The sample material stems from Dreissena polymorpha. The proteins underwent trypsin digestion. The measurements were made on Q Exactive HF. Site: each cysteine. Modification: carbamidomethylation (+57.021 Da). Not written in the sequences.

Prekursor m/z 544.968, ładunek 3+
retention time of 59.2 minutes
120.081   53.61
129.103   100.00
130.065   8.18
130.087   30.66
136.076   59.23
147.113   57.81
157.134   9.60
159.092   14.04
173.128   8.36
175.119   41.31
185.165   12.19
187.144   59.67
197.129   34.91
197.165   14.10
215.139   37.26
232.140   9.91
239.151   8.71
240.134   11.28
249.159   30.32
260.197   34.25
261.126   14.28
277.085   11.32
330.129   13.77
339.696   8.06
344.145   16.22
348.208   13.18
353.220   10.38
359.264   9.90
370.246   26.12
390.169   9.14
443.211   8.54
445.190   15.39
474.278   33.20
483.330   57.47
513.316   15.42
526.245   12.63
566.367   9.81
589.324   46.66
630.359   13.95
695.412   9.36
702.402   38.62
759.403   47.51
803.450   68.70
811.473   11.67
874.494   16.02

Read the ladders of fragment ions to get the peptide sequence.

With a charge of 3+, the precursor at m/z 544.968 amounts to 1631.882 Da as a neutral molecule.

From a start of water plus a proton (19.018), the y ions read from the C-terminal end:
y1 147.113: +128.095 = K
y2 260.197: +113.084 = L/I
y3 359.264: +99.067 = V
y5 589.324: +230.060 = possibly D + D
y6 702.402: +113.078 = L/I
y7 803.450: +101.048 = T
y8 874.494: +71.044 = A
From the final y ion to the whole peptide (MH+): 758.40 = an unassigned stretch

From the N-terminus, the b series, with one proton (1.007) as its origin:
b(n) 370.246: +369.239 = an unassigned stretch
b(n) 483.330: +113.084 = L/I
b(n) 630.359: +147.029 = M(+15.99)
b(n) 759.403: +129.044 = E

From these steps alone: [369.239]LM[Oxidation]EATL[230.060]VLK. Mass does not tell L from I, so L stands for either.

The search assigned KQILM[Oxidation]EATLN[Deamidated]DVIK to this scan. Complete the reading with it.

Gap 369.239 -> KQI (369.238)
Gap 230.060 -> N[Deamidated]D (230.054)
The whole peptide comes to 1631.880 Da, against 1631.882 measured.

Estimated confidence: 0.98
Identified fragments: b2-H2O++ = 120.081, y1-H2O+ = 129.103, y1-NH3+ = 130.087, y1+ = 147.113, internal TL-CO = 187.144, internal TL-H2O = 197.129, internal TL = 215.139, b2-H2O+ = 239.151, b2-NH3+ = 240.134, y2+ = 260.197, internal LM[Oxidation] = 261.126, internal M[Oxidation]E = 277.085, internal N[Deamidated]DV = 330.129, internal LN[Deamidated]D = 344.145, b3-NH3+ = 353.220, y3+ = 359.264, b3+ = 370.246, internal LM[Oxidation]E = 390.169, internal LN[Deamidated]DV = 443.211, internal TLN[Deamidated]D = 445.190, b4+ = 483.330, b5-CH4SO+ = 566.367, y5+ = 589.324, b5+ = 630.359, b6-CH4SO+ = 695.412, y6+ = 702.402, b6+ = 759.403, y7+ = 803.450, y8+ = 874.494